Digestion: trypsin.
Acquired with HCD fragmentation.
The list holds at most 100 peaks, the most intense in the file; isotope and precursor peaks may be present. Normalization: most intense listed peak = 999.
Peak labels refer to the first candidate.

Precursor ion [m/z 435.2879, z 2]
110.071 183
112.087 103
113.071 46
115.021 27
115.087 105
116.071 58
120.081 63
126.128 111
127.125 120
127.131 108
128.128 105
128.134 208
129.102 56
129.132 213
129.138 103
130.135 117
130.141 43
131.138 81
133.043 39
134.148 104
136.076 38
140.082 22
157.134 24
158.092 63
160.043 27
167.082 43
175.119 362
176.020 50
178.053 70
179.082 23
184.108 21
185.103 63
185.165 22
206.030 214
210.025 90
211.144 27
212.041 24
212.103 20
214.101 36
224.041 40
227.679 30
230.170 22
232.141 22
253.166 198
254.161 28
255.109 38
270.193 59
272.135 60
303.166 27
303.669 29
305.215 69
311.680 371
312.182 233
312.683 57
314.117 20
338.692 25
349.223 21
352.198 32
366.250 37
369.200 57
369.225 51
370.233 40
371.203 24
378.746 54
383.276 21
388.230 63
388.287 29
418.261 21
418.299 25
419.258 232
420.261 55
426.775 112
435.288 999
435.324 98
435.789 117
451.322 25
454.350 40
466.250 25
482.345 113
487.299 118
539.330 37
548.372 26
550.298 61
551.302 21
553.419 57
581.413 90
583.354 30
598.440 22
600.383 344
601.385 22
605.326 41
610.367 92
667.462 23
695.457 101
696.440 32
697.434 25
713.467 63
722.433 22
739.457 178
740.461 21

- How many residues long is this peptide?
  Residue count: 7.

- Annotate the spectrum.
  175.119: y1+ +R, 388.230: y3+ +VN, 487.299: y4+ +V, 600.383: y5+ +L, 378.746: y6++ +R, 270.193: b2+ +IR, 383.276: b3+ +L, 482.345: b4+ +V, 581.413: b5+ +V, 695.457: b6+ +N, 158.092: y1-NH3+, 272.135: y2-NH3+, 371.203: y3-NH3+, 583.354: y5-NH3+, 739.457: y6-NH3+, 370.233: y6-NH3++, 253.166: b2-NH3+, 366.250: b3-NH3+, 454.350: a4+, 553.419: a5+, 667.462: a6+, 426.775: precursor-NH3++, 435.288: precursor++, 112.087: imm. R-NH3, 435.789: precursor++ isotope, 601.385: y5+ isotope, 740.461: y6-NH3+ isotope

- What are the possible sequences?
  1. IRLVVNR - 99%

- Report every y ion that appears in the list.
  y1, y3, y4, y5 and y6.

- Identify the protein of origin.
  Formimidoyltransferase-cyclodeaminase (Ftcd, Q91XD4, Mus musculus), residues 300 to 306.